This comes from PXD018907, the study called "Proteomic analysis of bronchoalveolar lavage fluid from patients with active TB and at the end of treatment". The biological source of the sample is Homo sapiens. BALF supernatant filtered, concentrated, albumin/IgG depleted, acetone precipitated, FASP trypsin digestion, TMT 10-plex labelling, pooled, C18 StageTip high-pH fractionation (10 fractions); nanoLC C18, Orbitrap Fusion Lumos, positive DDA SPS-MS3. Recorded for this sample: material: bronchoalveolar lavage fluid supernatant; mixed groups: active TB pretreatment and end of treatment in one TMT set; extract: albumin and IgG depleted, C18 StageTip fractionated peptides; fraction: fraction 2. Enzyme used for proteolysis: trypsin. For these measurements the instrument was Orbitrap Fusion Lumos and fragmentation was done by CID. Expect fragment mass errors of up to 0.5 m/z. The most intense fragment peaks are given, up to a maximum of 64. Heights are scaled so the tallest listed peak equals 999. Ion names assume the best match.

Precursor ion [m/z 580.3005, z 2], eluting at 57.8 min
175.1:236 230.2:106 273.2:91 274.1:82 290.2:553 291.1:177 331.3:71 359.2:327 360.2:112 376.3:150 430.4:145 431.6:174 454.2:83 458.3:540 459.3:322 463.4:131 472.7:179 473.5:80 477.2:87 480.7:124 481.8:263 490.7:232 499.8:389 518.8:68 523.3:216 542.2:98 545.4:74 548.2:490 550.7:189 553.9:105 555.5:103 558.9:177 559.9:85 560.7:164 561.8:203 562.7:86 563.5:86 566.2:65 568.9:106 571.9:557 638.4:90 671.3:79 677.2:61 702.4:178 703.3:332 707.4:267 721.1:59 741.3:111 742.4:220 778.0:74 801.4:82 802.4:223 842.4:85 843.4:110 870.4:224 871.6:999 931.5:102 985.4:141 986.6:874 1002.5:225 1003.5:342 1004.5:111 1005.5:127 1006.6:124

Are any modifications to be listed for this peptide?
Yes. To be listed: a TMT 6/10/11-plex tag on the N-terminus.

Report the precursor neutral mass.
1158.586 Da, obtained as 2 × (m/z − 1.00728).

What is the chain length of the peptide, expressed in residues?
7 residues in total.

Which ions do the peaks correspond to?
175.1: y1+
290.2: y2+
702.4: y5+
801.4: y6+
359.2: b1+
458.3: b2+
741.3: b4+
870.4: b5+
985.4: b6+
331.3: a1+
360.2: b1+ isotope

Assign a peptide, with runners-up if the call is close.
(+229.16)-EVPWEDR 98%

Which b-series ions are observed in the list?
b1, b2, b4, b5 and b6.

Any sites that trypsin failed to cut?
None present.

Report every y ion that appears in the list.
y1, y2, y5 and y6.

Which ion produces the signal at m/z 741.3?
Assignment for m/z 741.3: b4+, i.e. the first 4 residues (EVPW), charge 1+.